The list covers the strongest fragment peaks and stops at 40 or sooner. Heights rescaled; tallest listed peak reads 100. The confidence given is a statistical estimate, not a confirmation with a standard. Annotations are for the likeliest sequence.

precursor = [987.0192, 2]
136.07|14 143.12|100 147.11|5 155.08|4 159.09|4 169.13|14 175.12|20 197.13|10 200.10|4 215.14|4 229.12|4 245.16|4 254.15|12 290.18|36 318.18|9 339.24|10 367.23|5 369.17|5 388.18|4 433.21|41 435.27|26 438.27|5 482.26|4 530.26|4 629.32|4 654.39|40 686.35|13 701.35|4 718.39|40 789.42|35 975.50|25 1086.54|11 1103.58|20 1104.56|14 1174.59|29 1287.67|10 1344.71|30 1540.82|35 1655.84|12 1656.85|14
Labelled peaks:
m/z 175.12: y1 +R
m/z 435.27: y3 +FL
m/z 718.39: y6 +PAD
m/z 789.42: y7 +A
m/z 975.50: y8 +W
m/z 1174.59: y10 +AQ
m/z 1287.67: y11 +L
m/z 1344.71: y12 +G
m/z 1540.82: y14 +PV
m/z 1655.84: y15 +D
m/z 318.18: b2 +[Carbamidomethyl]-IF
m/z 433.21: b3 +D
m/z 530.26: b4 +P
m/z 686.35: b6 +VG
m/z 1086.54: y9-NH3
m/z 143.12: a1
m/z 290.18: a2
m/z 169.13: internal PV-CO
m/z 197.13: internal PV
m/z 200.10: internal AQ
m/z 254.15: internal PVG
m/z 367.23: internal PVGL
m/z 369.17: internal DPVG
m/z 438.27: internal PVGLA
m/z 159.09: immonium W
m/z 1656.85: y15 isotope
Peptide matches:
#1 [Carbamidomethyl]-IFDPVGLAQWAPADFLR (moderate)
Measured neutral mass: 1972.024 Da

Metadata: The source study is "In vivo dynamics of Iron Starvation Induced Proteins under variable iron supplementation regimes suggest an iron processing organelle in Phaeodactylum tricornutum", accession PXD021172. The sample derives from Phaeodactylum tricornutum. The sample was digested using trypsin. MS/MS acquired on Q Exactive Plus.